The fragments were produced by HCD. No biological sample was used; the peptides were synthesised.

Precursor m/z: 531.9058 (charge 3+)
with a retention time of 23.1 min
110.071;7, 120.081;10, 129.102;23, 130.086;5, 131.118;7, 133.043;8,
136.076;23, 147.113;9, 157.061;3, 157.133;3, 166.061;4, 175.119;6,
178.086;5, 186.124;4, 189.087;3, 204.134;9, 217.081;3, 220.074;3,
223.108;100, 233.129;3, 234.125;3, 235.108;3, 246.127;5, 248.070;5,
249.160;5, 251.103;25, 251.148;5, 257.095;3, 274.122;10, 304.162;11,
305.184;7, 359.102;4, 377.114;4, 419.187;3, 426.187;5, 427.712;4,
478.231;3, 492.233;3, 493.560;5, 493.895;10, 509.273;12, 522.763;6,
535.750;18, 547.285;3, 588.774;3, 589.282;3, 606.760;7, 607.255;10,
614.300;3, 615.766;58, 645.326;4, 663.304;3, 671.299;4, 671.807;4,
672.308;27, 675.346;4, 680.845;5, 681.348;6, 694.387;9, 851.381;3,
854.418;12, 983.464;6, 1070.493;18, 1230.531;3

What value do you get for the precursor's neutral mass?
1592.696 Da, obtained as 3 × (m/z − 1.00728).

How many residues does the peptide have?
Residues: 14.

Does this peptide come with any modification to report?
Yes, it has carbamidomethylation on C4 and carbamidomethylation on C7.

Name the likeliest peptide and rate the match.
#1 SYIC[+57.0215]SEC[+57.0215]GKGFTGK, 99%

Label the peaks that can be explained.
223.108: a(2), 615.766: y(11)^2, 672.308: y(12)^2, 251.103: b(2), 136.076: Y immonium, 129.102: y(1)-H2O, 1070.493: y(10), 535.750: y(10)^2, 854.418: y(8), 509.273: y(5), 274.122: IC[+57.0215] internal, 607.255: y(11)-NH3^2, 120.081: F immonium, 204.134: y(2), 147.113: y(1), 694.387: y(7), 133.043: C(cam) immonium, 606.760: y(11)-H2O^2, 305.184: y(3), 983.464: y(9), 130.086: y(1)-NH3, 248.070: C[+57.0215]S internal, 246.127: IC[+57.0215]-CO internal, 377.114: C[+57.0215]SE internal, 359.102: C[+57.0215]SE-H2O internal, 427.712: y(8)^2, 186.124: y(2)-H2O, 663.304: y(12)-H2O^2, 492.233: y(9)^2, 220.074: C[+57.0215]S-CO internal, 189.087: SE-CO internal, 217.081: SE internal, 1230.531: y(11)